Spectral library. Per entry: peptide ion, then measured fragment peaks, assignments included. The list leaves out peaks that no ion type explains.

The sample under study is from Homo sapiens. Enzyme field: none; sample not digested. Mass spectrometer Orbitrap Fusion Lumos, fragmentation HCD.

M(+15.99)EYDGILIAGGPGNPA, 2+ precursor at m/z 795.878
136.076	79	Y immonium
169.097	31	y2-H2O
187.108	999	y2
212.103	50	internal GGP
269.125	264	internal PGN
277.085	144	b2
283.142	43	y3-H2O
301.151	43	y3
326.146	188	internal GPGN
340.161	54	y4-H2O
440.151	93	b3
455.227	188	y5
512.248	100	y6
555.178	93	b4
569.270	105	y7
594.188	38	b5-H2O
640.307	146	y8
697.287	129	a6
707.274	45	b6-H2O
725.278	200	b6
774.370	94	b7-CH4SO
810.371	63	a7
820.357	78	b7-H2O
838.367	257	b7
887.450	73	b8-CH4SO
923.455	47	a8
951.457	63	b8
1022.489	39	b9
1136.529	37	b11
Confidence: 0.99

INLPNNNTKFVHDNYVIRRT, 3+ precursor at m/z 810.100
110.071	45	H immonium
120.081	82	F immonium
200.139	90	a2
211.108	68	b2-NH3
212.103	33	internal PN
228.134	597	b2
341.218	42	b3
461.266	68	y7²⁺
587.308	30	y9²⁺
696.696	444	y17³⁺
710.383	29	y11²⁺
734.392	155	y18³⁺
774.429	30	y12²⁺
804.428	31	prec-NH3³⁺
881.972	45	y14²⁺
921.526	56	y7
930.480	37	y15-NH3²⁺
938.998	83	y15²⁺
987.507	71	y16-NH3²⁺
996.013	131	y16²⁺
1036.032	241	y17-NH3²⁺
1044.541	999	y17²⁺
1101.083	120	y18²⁺
1158.099	51	y19²⁺
Confidence: 0.99

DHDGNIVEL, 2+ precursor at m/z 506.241
110.071	16	H immonium
132.102	206	y1
201.124	38	internal VE-CO
228.134	14	internal NI
229.118	81	internal VE
243.134	614	y2-H2O
253.093	85	b2
261.145	60	y2
287.099	11	internal DGN
326.637	16	b6²⁺
350.110	10	b3-H2O
368.120	45	b3
400.182	22	internal DGNI
425.141	22	b4
511.189	21	a5
521.174	30	b5-H2O
522.156	24	b5-NH3
539.185	437	b5
624.274	212	a6
634.259	54	b6-H2O
635.242	48	b6-NH3
652.269	999	b6
723.343	64	a7
733.326	36	b7-H2O
734.313	60	b7-NH3
751.338	353	b7
852.387	15	a8
862.368	14	b8-H2O
863.354	22	b8-NH3
880.380	155	b8
Confidence: 0.99

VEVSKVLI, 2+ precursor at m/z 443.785
132.102	110	y1
185.165	33	internal VL-CO
187.108	25	internal VS
198.124	20	internal SK-H2O
201.123	999	a2
213.160	67	internal VL
216.134	258	internal SK
228.170	20	internal KV
229.118	703	b2
245.186	65	y2
297.192	75	internal VSK-H2O
298.139	12	internal EVS-H2O
315.203	265	internal VSK
316.150	16	internal EVS
328.187	29	b3
341.254	39	internal KVL
344.256	14	y3
414.271	409	internal VSKV
415.220	26	b4
428.287	174	internal SKVL
454.338	12	y4-H2O
472.349	86	y4
515.320	26	a5
525.303	190	b5-H2O
541.370	22	y5-H2O
543.314	211	b5
559.381	237	y5
624.371	38	b6-H2O
640.439	31	y6-H2O
642.383	90	b6
658.450	340	y6
727.468	10	a7
755.465	45	b7
769.482	71	y7-H2O
787.493	147	y7
Confidence: 0.99